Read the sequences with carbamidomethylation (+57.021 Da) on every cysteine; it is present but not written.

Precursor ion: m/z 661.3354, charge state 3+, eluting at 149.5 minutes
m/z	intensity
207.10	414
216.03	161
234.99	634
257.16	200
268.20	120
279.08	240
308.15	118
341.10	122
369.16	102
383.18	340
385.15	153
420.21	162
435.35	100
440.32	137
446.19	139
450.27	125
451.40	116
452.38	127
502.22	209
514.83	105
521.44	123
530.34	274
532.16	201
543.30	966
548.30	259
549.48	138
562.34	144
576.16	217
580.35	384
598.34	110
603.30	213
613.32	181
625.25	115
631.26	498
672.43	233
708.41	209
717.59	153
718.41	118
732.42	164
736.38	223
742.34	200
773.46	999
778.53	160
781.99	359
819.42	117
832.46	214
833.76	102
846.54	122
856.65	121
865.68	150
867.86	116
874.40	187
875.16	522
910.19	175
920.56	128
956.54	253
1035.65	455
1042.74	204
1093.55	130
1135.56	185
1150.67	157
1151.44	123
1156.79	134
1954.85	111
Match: YAGQEAVLGHTFQEYLR
Estimated confidence: confident, 99%
Mods: none | Molecular formula: C90H132N24O27 | Bond coverage: 9 of 16 | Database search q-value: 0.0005 | Order not fixed by the main ion series: G3-Q4, A6-L8, T11-F12, E14-R17
Identified fragments: 207.10: a(2); 234.99: b(2); 420.21: b(4); 532.16: b(5)-NH3; 562.34: y(4)-H2O; 576.16: y(9)²⁺; 580.35: y(4); 603.30: b(6)-NH3; 708.41: y(5); 717.59: y(12)²⁺; 781.99: y(13)²⁺; 832.46: b(8); 865.68: y(15)-H2O²⁺; 874.40: y(15)²⁺; 910.19: y(16)²⁺; 956.54: y(7); 1093.55: y(8); 1150.67: y(9)

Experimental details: Sample source (organism): Leishmania donovani. Sample details: strain: HU3; material: promastigote cells; time: mid-logarithmic growth phase; medium: RPMI with 10% fetal bovine serum and hemin. Proteins were subjected to digestion with trypsin. Acquired on LTQ Orbitrap Velos. Fragments were measured at unit resolution, so match them within 0.5 m/z.